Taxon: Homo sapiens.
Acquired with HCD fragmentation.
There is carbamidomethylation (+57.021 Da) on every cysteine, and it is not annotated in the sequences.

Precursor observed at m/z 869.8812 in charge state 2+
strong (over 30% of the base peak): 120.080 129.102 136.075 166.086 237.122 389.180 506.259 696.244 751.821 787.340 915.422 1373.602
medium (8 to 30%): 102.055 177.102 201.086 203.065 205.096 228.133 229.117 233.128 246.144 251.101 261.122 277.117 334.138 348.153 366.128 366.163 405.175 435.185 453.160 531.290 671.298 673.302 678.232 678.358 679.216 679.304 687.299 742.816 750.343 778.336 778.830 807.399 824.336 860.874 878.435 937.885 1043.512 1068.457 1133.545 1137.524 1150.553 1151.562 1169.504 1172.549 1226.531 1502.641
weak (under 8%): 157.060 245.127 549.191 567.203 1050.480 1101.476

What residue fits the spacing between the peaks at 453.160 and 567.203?
A gap of 114.043 fits asparagine (N), residue mass 114.043.

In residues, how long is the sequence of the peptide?
15 residues long.

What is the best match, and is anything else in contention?
SDYSNEKPFTGFEAF
Assignment confidence: 0.99
Close rivals: -

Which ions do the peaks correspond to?
102.055 E immonium
120.080 F immonium
136.075 Y immonium
166.086 y1
177.102 internal GF-CO
201.086 internal EA
203.065 b2
205.096 internal GF
237.122 y2
245.127 internal PF
251.101 internal YS
277.117 internal FE
334.138 internal GFE
348.153 y3-H2O
366.128 b3
366.163 y3
405.175 internal GFEA
435.185 internal TGFE
453.160 b4
549.191 b5-H2O
567.203 b5
671.298 y6
678.232 b6-H2O
679.216 b6-NH3
679.304 internal PFTGFE
687.299 b12++
696.244 b6
742.816 b13-H2O++
751.821 b13++
778.336 b14-H2O++
778.830 b14-NH3++
787.340 b14++
824.336 b7
860.874 parent-H2O++
915.422 y8
1043.512 y9
1068.457 b9
1169.504 b10
1172.549 y10
1226.531 b11
1373.602 b12
1502.641 b13

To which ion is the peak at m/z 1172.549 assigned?
It is y10 at m/z 1172.549: the last 10 residues (EKPFTGFEAF), charge 1+.